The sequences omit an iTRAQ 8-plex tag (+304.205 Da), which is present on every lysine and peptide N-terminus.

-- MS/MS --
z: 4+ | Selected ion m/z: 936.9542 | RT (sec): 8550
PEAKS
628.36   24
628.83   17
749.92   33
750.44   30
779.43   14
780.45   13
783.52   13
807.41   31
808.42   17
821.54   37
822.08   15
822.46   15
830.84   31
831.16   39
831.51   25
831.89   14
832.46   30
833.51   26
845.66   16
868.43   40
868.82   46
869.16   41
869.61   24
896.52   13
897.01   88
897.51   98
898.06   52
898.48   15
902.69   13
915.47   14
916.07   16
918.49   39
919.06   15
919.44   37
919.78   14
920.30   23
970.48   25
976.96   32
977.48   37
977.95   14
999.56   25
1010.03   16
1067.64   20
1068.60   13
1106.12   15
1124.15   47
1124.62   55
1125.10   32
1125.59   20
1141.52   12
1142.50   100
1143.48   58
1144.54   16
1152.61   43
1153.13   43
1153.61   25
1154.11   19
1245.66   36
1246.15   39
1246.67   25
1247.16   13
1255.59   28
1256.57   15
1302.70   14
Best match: GSLVALGFSDGQEARPEDIGWLN[+0.9840]GYN[+0.9840]ETTGER (fair, 75%)
Peak annotations:
| m/z | ion |
|---|---|
| 1142.50 | y10 |
| 897.01 | b15 2+ |
| 1143.48 | y10 M+1 |
| 1124.15 | b19 2+ |
| 1152.61 | b20 2+ |
| 1245.66 | b21 2+ |
| 976.96 | y17 2+ |
| 807.41 | y7 |
| 1255.59 | y11 |
| 970.48 | y8 |
| 628.36 | y11 2+ |
| 1067.64 | b18 2+ |
| 808.42 | y7 M+1 |
| 845.66 | b6 |
| 1010.03 | b17 2+ |
| 1256.57 | y11 M+1 |
| 902.69 | b7 |

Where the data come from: The sample analysed here came from Mus musculus. The study asks which proteins bind neuronal PI3K in response to astrocyte-secreted signals. The protein sample was treated with trypsin for digestion. Spectra were recorded on Orbitrap Fusion using CID fragmentation. Fragments were measured at unit resolution, so match them within 0.5 m/z.